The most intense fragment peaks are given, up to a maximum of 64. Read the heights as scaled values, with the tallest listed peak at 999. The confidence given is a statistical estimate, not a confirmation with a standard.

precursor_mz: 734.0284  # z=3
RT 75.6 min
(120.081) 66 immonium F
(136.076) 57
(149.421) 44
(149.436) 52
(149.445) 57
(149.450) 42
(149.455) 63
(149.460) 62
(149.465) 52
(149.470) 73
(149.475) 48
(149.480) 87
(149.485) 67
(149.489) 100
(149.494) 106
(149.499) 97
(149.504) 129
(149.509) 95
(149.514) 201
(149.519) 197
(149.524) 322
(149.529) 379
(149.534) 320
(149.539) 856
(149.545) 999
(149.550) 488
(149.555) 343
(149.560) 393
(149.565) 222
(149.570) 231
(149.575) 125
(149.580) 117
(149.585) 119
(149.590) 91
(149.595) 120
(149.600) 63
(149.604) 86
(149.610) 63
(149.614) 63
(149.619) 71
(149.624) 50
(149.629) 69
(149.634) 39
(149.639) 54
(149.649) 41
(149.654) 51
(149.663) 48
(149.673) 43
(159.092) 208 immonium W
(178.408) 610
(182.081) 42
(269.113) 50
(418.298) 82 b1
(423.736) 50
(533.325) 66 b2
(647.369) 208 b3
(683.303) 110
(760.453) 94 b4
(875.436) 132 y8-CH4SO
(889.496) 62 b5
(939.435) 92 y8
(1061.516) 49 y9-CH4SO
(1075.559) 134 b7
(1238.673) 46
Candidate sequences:
#1 (+304.21)-IDNIEGEWGAFNDIM(+15.99)R, 0.70
#2 something else, 0.30
Precursor neutral mass: 2199.063 Da

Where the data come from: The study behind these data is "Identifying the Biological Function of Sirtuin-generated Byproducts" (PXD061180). Sample organism: Homo sapiens. Sample details: strain: HCT116; material: cell lysate; extract: soluble fraction after 48-58 °C heat gradient; multiplexed treatments: water control, O-acetyl-ADP-ribose, ADP-ribose, nicotinamide, NAD, AMP (1 mM each). The protease used was trypsin. Run on Orbitrap Fusion Lumos, fragmented with HCD.